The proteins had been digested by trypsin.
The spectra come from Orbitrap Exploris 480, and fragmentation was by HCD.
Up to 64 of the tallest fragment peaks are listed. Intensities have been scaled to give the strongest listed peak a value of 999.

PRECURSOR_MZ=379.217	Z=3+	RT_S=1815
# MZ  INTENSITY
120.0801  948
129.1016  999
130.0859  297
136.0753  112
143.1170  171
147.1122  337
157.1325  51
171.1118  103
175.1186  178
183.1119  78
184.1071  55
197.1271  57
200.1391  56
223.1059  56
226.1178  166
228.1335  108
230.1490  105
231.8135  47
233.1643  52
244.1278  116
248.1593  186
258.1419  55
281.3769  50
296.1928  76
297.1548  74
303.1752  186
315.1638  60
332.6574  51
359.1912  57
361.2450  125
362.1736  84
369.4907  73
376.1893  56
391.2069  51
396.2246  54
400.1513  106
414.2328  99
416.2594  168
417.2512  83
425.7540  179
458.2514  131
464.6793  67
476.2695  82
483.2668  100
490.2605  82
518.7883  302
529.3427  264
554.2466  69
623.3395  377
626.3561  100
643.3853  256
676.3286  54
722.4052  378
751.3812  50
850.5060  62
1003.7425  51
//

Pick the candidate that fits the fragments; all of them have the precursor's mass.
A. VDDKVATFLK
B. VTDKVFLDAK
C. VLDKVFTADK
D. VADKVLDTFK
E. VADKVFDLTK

VADKVFDLTK, option E.

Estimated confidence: 99%
Fragment assignments: 120.08 is immonium F, 129.10 is y1-H2O, 130.09 is y1-NH3, 143.12 is a2, 147.11 is y1, 171.11 is b2, 230.15 is y2-H2O, 244.13 is int DK, 248.16 is y2, 258.14 is a3, 315.16 is int ADK, 361.25 is y3, 396.22 is b4-H2O, 414.23 is b4, 425.75 is y7++, 476.27 is y4, 483.27 is y8++, 490.26 is int DKVF, 518.79 is y9++, 623.34 is y5, 722.41 is y6, 850.51 is y7